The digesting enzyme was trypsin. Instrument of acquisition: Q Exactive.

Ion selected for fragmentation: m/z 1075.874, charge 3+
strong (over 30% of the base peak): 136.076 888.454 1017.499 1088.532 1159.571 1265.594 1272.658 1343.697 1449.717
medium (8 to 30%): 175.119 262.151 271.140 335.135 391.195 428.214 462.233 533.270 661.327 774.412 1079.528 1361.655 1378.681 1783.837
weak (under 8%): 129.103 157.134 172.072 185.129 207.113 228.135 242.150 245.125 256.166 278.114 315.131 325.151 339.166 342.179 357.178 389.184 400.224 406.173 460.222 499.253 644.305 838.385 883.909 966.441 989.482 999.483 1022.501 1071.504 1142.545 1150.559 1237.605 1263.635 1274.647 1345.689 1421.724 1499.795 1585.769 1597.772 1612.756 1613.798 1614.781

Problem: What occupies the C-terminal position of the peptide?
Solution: Arginine (R)

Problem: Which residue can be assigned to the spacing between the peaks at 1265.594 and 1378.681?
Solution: Here the gap is 113.087, a match for leucine or isoleucine (L/I) with its residue mass of 113.084.

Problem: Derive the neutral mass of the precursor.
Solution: 3224.600 Da, found by subtracting 1.00728 from the m/z and multiplying the difference by 3.

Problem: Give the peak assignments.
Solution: 175.119 [y1], 262.151 [y2], 391.195 [y3], 462.233 [y4], 533.270 [y5], 661.327 [y6], 774.412 [y7], 888.454 [y8], 1017.499 [y9], 1088.532 [y10], 1159.571 [y11], 1272.658 [y12], 1343.697 [y13], 1499.795 [y15], 357.178 [b4], 428.214 [b5], 989.482 [b9], 1265.594 [b11], 1378.681 [b12], 1449.717 [b13], 1783.837 [b16], 245.125 [y2-NH3], 644.305 [y6-NH3], 999.483 [y9-H2O], 1071.504 [y10-NH3], 1142.545 [y11-NH3], 339.166 [b4-H2O], 1361.655 [b12-NH3], 883.909 [b16-NH3^2], 1237.605 [a11], 1421.724 [a13], 157.134 [internal-LA-CO], 172.072 [internal-NG], 185.129 [internal-LA], 228.135 [internal-NL], 242.150 [internal-LQ], 256.166 [internal-AIA], 271.140 [internal-NGV], 278.114 [internal-YN], 315.131 [internal-AEN], 335.135 [internal-YNG], 342.179 [internal-NGVA], 406.173 [internal-YQN], 136.076 [immonium Y]

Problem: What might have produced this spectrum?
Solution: {"ADLGAYQNRFELAYNGVAIAAENLQAAESR": "near certain, 98%"}

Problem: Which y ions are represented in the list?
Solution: y1, y2, y3, y4, y5, y6, y7, y8, y9, y10, y11, y12, y13 and y15.

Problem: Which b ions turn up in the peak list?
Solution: b4, b5, b9, b11, b12, b13 and b16.